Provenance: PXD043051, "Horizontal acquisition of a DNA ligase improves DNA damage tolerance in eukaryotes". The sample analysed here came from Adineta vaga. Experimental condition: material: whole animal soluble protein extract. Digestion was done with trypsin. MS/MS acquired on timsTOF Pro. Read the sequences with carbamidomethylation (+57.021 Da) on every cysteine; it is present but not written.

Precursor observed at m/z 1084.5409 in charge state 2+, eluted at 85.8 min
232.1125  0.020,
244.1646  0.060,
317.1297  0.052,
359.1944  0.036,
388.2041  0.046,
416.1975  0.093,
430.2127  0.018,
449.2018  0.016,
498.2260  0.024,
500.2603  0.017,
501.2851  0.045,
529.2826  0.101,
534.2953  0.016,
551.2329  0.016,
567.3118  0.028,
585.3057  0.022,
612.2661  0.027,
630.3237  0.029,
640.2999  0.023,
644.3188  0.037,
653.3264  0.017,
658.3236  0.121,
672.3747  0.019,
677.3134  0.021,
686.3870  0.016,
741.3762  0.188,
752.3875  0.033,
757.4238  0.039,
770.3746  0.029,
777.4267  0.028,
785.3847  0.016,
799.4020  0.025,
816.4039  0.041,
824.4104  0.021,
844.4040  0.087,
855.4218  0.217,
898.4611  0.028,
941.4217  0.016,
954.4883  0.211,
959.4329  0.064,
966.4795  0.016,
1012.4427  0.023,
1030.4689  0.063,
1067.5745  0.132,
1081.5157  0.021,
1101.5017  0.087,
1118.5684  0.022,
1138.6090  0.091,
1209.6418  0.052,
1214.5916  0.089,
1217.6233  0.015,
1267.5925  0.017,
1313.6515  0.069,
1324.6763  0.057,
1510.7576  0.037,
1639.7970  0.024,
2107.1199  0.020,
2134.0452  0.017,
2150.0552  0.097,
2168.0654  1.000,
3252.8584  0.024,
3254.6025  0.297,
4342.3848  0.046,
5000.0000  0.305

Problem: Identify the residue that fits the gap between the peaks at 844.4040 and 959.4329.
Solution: A difference of 115.0289 is observed; it matches aspartate (D), residue mass 115.0269.

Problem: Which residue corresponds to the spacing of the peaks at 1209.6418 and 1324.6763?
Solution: That is a gap of 115.0345, so it matches aspartate (D) (residue mass 115.0269).

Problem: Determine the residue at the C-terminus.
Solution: Lysine [K].

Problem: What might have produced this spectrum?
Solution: CVGVLEWDAGIVNPEGIDPK [very likely]

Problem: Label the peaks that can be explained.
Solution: 244.1646 (y2) | 359.1944 (y3) | 1138.6090 (y11) | 1209.6418 (y12) | 1324.6763 (y13) | 317.1297 (b3) | 416.1975 (b4) | 529.2826 (b5) | 658.3236 (b6) | 844.4040 (b7) | 959.4329 (b8) | 1030.4689 (b9) | 1510.7576 (b14) | 1639.7970 (b15) | 941.4217 (b8-H2O) | 232.1125 (a2) | 388.2041 (a4) | 501.2851 (a5) | 816.4039 (a7) | 2168.0654 (prec)

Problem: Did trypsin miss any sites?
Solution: None.

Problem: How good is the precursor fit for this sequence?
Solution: Calc. m/z 1084.5383, error +2.4 ppm.

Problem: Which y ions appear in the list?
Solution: y2, y3, y11, y12 and y13.

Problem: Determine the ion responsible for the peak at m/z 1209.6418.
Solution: The peak at m/z 1209.6418 comes from y12, that is, the last 12 residues (AGIVNPEGIDPK), charge 1+.